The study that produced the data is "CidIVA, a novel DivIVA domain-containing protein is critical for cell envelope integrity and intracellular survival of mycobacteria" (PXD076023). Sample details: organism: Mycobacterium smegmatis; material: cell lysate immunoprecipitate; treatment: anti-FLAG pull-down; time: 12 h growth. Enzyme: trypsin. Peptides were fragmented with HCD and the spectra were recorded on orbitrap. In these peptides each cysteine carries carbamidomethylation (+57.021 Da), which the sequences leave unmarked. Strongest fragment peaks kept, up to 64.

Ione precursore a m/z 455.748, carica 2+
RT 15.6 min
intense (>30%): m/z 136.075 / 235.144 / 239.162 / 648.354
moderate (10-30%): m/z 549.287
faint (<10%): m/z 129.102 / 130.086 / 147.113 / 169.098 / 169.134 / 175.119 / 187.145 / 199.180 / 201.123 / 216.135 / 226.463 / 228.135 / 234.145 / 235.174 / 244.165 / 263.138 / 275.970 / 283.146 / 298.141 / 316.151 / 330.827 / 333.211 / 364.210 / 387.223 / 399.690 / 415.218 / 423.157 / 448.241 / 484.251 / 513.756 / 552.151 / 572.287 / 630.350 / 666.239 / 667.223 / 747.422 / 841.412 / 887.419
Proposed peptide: YVVTDVSK
P(correct): 0.99
Other candidates: none
Mods: none; Molecular formula: C41H67N9O14; Calculated monoisotopic mass: 909.4807 Da; Bond coverage: 7 of 7; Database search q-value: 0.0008; Precursor neutral mass: 909.481 Da; Order taken from the database: none
Fragment ions: y1-H2O = 129.10, y1-NH3 = 130.09, immonium Y = 136.08, y1 = 147.11, int VT = 201.12, y2-H2O = 216.14, y2 = 234.15, a2 = 235.14, b2 = 263.14, int VTD-H2O = 298.14, int VTD = 316.15, y3 = 333.21, int VVTD = 415.22, y4 = 448.24, y5 = 549.29, y6-H2O = 630.35, y6 = 648.35, y7 = 747.42